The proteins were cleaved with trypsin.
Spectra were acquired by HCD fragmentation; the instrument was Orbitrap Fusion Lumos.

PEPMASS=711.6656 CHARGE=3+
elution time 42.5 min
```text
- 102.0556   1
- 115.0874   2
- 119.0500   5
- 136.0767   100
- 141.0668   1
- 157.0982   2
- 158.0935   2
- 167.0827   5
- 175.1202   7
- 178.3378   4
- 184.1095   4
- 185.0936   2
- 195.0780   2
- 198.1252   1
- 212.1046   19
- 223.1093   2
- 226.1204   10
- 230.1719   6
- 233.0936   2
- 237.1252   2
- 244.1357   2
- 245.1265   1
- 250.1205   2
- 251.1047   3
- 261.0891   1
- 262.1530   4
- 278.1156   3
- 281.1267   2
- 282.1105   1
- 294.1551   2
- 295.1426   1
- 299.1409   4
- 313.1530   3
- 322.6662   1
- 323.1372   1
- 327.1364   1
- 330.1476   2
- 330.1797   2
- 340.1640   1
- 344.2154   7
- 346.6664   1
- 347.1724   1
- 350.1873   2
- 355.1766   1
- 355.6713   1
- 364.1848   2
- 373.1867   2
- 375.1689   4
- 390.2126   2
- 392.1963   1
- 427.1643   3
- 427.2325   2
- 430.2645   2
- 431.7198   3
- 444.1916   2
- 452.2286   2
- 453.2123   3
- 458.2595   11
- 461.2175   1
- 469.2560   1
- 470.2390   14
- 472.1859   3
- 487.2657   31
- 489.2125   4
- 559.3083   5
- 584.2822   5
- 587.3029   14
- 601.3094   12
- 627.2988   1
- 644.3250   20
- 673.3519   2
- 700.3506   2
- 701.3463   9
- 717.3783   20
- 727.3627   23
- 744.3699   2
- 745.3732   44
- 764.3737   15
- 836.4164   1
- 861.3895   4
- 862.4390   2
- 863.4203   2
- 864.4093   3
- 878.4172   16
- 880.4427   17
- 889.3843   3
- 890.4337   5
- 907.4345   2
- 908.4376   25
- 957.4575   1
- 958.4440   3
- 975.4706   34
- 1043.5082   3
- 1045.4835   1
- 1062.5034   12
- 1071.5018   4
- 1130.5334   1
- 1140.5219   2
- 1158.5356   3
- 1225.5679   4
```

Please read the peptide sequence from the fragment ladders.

Precursor m/z 711.6656 at 3+ works out to 2131.975 Da neutral mass.

y ions read from the C-terminal end; the starting point is water plus a proton (19.018):
y1 175.1202: +156.1024 = R
y2 262.1530: +87.0328 = S
y3 390.2126: +128.0596 = Q
y4 487.2657: +97.0531 = P
y5 601.3094: +114.0437 = N
y6 764.3737: +163.0643 = Y
y7 878.4172: +114.0435 = N
y8 975.4706: +97.0534 = P
y9 1062.5034: +87.0328 = S
y10 1225.5679: +163.0645 = Y
Taking the last y ion from MH+ leaves 907.41 = a gap of unknown composition

The b-ion series, read from the N-terminus, with a start of 1.007 (one proton):
b1 344.2154: +343.2081 = N with the terminal +229.16
b2 458.2595: +114.0441 = N
b3 587.3029: +129.0434 = E
b4 644.3250: +57.0221 = G
b5 745.3732: +101.0482 = T
b6 908.4376: +163.0644 = Y
b7 1071.5018: +163.0642 = Y
b8 1158.5356: +87.0338 = S

matched_peptide = (tmt)-NNEGTYYSPNYNPQSR; calculated_mass = 2131.976 Da.

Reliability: 99%
Identified fragments:
- imm. E, 102.0556
- imm. Y, 136.0767
- internal SP-CO, 157.0982
- y1-NH3+, 158.0935
- internal SP-H2O, 167.0827
- y1+, 175.1202
- internal PN-CO, 184.1095
- internal SP, 185.0936
- internal PQ-CO, 198.1252
- internal PN, 212.1046
- internal YS-CO, 223.1093
- internal PQ, 226.1204
- tag ion, 230.1719
- internal YS-H2O, 233.0936
- y4++, 244.1357
- y2-NH3+, 245.1265
- internal NY-CO, 250.1205
- internal YS, 251.1047
- y2+, 262.1530
- internal NY, 278.1156
- internal PQS-H2O, 295.1426
- internal YY-CO, 299.1409
- internal PQS, 313.1530
- internal YY, 327.1364
- internal NPQ, 340.1640
- b1+, 344.2154
- y3-NH3+, 373.1867
- internal PNY, 375.1689
- y3+, 390.2126
- a2+, 430.2645
- b2+, 458.2595
- y4-H2O+, 469.2560
- y4-NH3+, 470.2390
- y4+, 487.2657
- internal PNYN, 489.2125
- a3+, 559.3083
- y5-NH3+, 584.2822
- b3+, 587.3029
- y5+, 601.3094
- b4-NH3+, 627.2988
- b4+, 644.3250
- a5+, 717.3783
- b5-H2O+, 727.3627
- b5+, 745.3732
- y6+, 764.3737
- y7-NH3+, 861.3895
- y7+, 878.4172
- a6+, 880.4427
- b6-H2O+, 890.4337
- b6+, 908.4376
- y8-H2O+, 957.4575
- y8-NH3+, 958.4440
- y8+, 975.4706
- a7+, 1043.5082
- y9-NH3+, 1045.4835
- y9+, 1062.5034
- b7+, 1071.5018
- a8+, 1130.5334
- b8-H2O+, 1140.5219
- b8+, 1158.5356
- y10+, 1225.5679